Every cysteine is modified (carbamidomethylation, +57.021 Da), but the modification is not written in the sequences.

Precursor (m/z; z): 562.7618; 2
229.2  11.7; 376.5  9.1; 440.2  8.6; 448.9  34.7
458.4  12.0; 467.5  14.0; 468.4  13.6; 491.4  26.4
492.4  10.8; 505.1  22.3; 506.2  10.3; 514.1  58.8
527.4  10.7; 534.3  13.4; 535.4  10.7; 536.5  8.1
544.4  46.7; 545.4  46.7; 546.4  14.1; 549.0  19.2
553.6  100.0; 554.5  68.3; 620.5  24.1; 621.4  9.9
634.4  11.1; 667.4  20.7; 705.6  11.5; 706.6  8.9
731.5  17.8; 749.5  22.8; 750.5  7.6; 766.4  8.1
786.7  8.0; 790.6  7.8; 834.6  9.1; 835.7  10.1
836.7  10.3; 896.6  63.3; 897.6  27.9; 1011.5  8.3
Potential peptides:
- LDFEETENK: 0.99
Modified residues: none; Elemental formula: C48H73N11O20; Share of listed intensity explained: 43%; Bonds covered: 5 of 8; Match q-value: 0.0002; From protein: Bromodomain-containing protein 8 (BRD8, Q9H0E9); Protein positions: 485-493; Taxon: Homo sapiens; Neutral mass: 1123.509 Da; Stretches of unproven order: T6-K9
Marked peaks: b(2)+ (229.2), b(3)+ (376.5), y(7)++ (448.9), y(4)+ (491.4), y(4)+ iso1 (492.4), precursor-H2O++ (553.6), y(5)+ (620.5), y(5)+ iso1 (621.4), b(5)+ (634.4), y(6)+ (749.5), y(6)+ iso1 (750.5), y(7)+ (896.6), y(7)+ iso1 (897.6), y(8)+ (1011.5)

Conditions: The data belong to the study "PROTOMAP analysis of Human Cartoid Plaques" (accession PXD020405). Taxon: Homo sapiens. Recorded for this sample: material: carotid atherosclerotic plaque tissue; clinical group: carotid atherosclerosis; method: SDS-PAGE in-gel tryptic digest, label-free LC-MS/MS; fraction: gel band 3. The enzyme used for digestion was trypsin. Dissociation method: CID. Fragments were measured at unit resolution, so match them within 0.5 m/z.